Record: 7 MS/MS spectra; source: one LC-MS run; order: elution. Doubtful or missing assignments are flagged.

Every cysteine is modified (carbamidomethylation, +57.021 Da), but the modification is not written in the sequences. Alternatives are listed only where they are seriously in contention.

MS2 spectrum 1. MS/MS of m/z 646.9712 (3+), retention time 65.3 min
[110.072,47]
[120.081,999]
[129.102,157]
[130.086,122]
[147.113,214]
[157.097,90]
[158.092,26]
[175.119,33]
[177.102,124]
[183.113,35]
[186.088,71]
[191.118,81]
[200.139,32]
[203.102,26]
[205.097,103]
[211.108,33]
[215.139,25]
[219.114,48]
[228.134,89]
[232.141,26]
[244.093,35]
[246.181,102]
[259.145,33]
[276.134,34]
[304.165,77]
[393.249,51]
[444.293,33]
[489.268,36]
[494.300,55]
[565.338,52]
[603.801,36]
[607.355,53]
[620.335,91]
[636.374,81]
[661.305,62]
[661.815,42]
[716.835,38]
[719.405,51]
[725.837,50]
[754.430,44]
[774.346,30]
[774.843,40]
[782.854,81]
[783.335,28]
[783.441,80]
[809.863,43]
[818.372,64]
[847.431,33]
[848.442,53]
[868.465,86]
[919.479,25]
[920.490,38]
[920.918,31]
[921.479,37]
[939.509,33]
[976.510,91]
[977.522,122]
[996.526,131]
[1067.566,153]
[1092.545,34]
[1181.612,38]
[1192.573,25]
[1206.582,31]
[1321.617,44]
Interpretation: VGFANEDNDGHFAATFVK
Confidence in the match: 99%
Monoisotopic mass: 1937.8908 Da; Intensity explained: 71%; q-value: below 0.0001
Peak labels:
| m/z | ion |
|---|---|
| 110.07 | imm. H |
| 120.08 | imm. F |
| 129.10 | a2 |
| 130.09 | y1-NH3 |
| 147.11 | y1 |
| 157.10 | b2 |
| 158.09 | int AN-CO |
| 177.10 | int GF-CO |
| 186.09 | int AN |
| 191.12 | int FA-CO |
| 205.10 | int GF |
| 219.11 | int FA |
| 244.09 | int NE |
| 246.18 | y2 |
| 276.13 | int GFA |
| 304.17 | b3 |
| 393.25 | y3 |
| 489.27 | y9(2+) |
| 494.30 | y4 |
| 565.34 | y5 |
| 603.80 | y11(2+) |
| 636.37 | y6 |
| 661.31 | y12(2+) |
| 716.84 | y13-H2O(2+) |
| 725.84 | y13(2+) |
| 774.35 | y14-NH3(2+) |
| 774.84 | y14-NH3(2+) 13C |
| 782.85 | y14(2+) |
| 783.44 | y7 |
| 809.86 | y15-NH3(2+) |
| 818.37 | y15(2+) |
| 920.49 | y8 |
| 977.52 | y9 |
| 1092.55 | y10 |
| 1206.58 | y11 |
| 1321.62 | y12 |

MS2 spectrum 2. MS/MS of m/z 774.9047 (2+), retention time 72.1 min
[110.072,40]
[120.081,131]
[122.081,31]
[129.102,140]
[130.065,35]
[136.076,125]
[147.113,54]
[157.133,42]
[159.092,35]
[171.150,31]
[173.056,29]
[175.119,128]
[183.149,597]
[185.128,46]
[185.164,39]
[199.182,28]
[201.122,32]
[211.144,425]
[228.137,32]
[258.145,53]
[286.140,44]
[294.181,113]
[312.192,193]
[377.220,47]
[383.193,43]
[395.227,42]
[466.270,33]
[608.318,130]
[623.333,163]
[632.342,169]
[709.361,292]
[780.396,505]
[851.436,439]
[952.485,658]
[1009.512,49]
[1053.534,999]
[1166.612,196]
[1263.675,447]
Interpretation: no reliable match

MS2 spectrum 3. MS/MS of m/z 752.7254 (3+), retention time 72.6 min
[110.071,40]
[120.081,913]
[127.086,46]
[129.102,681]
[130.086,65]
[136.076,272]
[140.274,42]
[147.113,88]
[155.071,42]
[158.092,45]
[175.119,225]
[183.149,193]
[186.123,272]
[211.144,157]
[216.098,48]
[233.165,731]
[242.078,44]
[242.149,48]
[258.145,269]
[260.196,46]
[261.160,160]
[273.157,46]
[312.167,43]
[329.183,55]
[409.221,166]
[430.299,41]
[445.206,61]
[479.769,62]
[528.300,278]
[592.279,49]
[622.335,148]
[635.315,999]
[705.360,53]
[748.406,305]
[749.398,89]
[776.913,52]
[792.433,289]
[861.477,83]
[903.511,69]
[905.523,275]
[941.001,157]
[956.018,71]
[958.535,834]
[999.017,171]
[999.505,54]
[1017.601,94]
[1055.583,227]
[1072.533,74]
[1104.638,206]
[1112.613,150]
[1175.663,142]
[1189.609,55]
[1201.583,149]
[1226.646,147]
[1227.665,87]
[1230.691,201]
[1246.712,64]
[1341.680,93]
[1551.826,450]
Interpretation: not identified

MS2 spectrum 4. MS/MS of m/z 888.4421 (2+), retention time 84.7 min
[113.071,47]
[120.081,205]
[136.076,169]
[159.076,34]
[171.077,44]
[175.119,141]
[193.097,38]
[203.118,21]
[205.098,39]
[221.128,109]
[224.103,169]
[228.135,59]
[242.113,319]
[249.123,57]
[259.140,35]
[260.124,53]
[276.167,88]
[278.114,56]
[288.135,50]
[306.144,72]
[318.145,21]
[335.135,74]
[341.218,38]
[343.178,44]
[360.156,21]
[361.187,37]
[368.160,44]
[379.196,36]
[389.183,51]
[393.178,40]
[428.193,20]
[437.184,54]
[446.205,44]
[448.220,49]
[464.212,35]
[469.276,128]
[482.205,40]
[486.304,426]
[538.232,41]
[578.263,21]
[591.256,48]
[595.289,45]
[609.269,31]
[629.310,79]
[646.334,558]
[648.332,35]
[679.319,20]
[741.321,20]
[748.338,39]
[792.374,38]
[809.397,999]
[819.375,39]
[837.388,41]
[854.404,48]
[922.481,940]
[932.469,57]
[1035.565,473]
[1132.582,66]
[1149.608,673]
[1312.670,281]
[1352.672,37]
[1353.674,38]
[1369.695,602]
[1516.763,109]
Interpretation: none found

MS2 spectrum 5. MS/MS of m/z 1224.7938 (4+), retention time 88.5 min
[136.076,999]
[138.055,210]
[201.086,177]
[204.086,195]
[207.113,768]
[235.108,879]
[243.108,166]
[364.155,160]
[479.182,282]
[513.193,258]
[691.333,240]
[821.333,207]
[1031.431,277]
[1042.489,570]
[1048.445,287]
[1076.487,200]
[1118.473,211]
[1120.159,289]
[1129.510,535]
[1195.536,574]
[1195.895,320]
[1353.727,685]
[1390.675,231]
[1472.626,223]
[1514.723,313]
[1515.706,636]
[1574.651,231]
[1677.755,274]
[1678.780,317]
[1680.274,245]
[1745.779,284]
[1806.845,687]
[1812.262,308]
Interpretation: unassigned

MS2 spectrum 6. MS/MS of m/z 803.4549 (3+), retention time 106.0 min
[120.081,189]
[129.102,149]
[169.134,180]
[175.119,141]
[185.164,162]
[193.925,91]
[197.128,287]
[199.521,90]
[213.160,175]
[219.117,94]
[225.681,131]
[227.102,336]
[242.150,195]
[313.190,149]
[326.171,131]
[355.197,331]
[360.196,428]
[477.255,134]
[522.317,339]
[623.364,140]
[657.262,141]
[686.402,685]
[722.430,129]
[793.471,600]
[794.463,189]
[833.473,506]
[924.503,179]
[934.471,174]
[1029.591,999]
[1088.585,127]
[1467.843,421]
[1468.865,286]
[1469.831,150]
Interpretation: LVM(ox)VGAPEKPVELPVFPLLMGR
Confidence in the match: 90%
Monoisotopic mass: 2407.3371 Da; Intensity explained: 59%; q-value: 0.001
Peak labels:
| m/z | ion |
|---|---|
| 120.08 | imm. F |
| 169.13 | int PV-CO |
| 175.12 | y1 |
| 185.16 | a2 |
| 197.13 | int PV |
| 213.16 | b2 |
| 227.10 | int PE |
| 326.17 | int PVE |
| 355.20 | int PEK |
| 360.20 | b3 |
| 686.40 | y6 |
| 833.47 | y7 |
| 1029.59 | y9 |
| 1467.84 | y13 |

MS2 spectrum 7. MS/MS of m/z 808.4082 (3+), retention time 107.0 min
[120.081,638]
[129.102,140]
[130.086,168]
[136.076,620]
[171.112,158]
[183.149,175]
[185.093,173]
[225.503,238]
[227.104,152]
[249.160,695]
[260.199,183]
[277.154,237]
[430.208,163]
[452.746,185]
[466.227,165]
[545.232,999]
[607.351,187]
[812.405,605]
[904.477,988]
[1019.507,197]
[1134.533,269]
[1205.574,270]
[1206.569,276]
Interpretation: none found

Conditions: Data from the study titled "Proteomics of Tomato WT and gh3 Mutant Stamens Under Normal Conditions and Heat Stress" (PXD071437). Sample: Solanum lycopersicum. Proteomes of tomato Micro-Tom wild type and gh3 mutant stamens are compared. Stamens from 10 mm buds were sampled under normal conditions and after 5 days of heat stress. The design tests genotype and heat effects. Sample conditions: strain: Micro-Tom; material: stamens from 10 mm floral buds. The digest was prepared with trypsin. Mass spectrometer: Q Exactive.